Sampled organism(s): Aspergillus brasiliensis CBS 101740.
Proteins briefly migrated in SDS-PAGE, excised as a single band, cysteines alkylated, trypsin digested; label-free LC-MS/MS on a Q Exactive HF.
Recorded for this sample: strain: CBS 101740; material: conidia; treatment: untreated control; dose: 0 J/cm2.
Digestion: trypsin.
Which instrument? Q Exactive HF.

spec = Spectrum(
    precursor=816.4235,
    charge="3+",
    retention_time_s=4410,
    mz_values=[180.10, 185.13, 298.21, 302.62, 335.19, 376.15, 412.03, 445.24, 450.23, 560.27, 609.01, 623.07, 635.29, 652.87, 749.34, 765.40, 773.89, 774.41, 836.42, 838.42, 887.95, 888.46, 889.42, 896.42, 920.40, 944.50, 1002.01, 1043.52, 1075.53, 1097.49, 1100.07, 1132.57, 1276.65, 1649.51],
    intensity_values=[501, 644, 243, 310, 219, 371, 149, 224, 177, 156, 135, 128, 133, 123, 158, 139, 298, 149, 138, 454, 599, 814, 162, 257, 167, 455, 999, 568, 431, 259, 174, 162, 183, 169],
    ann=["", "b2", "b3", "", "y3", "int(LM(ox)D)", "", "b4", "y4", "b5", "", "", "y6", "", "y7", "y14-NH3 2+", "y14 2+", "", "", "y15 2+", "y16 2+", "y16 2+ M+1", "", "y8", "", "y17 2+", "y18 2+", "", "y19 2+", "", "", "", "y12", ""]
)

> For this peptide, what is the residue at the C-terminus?
K (lysine).

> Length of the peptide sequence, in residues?
It contains 22 residues.

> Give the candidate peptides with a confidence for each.
LALM(ox)DLVENRPGLIFNGQDTSK (99%)

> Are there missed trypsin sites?
No site was missed.

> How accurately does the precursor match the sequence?
Computed m/z 816.4248, giving -1.6 ppm error.